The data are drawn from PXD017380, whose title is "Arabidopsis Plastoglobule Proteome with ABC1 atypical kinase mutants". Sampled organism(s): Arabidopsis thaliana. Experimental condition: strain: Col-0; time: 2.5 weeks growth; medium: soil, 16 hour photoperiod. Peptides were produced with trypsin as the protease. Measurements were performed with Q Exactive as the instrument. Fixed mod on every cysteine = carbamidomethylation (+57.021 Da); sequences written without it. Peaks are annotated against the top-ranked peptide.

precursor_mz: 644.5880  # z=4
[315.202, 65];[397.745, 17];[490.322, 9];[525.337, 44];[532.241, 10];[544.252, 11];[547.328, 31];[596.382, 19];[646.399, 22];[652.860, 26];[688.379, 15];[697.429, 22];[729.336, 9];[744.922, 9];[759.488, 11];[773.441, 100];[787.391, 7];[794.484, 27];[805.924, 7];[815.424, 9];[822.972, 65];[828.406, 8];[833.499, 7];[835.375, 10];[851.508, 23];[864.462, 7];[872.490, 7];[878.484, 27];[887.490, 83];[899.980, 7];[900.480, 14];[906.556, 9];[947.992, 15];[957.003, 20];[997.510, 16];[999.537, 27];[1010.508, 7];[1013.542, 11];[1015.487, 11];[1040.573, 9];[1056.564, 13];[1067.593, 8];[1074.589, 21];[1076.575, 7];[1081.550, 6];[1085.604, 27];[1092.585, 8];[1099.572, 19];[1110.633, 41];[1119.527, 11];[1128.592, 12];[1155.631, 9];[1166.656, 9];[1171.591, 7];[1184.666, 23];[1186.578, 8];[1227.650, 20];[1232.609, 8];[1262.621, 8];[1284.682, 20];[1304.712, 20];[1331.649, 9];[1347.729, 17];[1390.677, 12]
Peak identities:
315.202,y3 +PAK
525.337,y5 +PI
596.382,y6 +A
697.429,y7 +T
794.484,y8 +P
397.745,y8++
851.508,y9 +G
1085.604,y11 +SF
1184.666,y12 +V
1347.729,y13 +Y
864.462,y17++
899.980,y18++ +A
957.003,y19++ +N
1013.542,y20++ +L
1092.585,y22++ +SA
833.499,y9-H2O
1067.593,y11-H2O
1166.656,y12-H2O
805.924,y16-H2O++
947.992,y19-H2O++
532.241,b5-H2O
900.480,y18++ iso1
First choice: DIYSALNAVSGHYVSFGPTAPIPAK
Probability correct: 99%
PTMs: none | Calculated mass: 2574.3118 Da | Error: +4.3 ppm | Stretches of unproven order: D1-Y3, S4-A5, V9-H12, S15-F16, P21-I22, P23-K25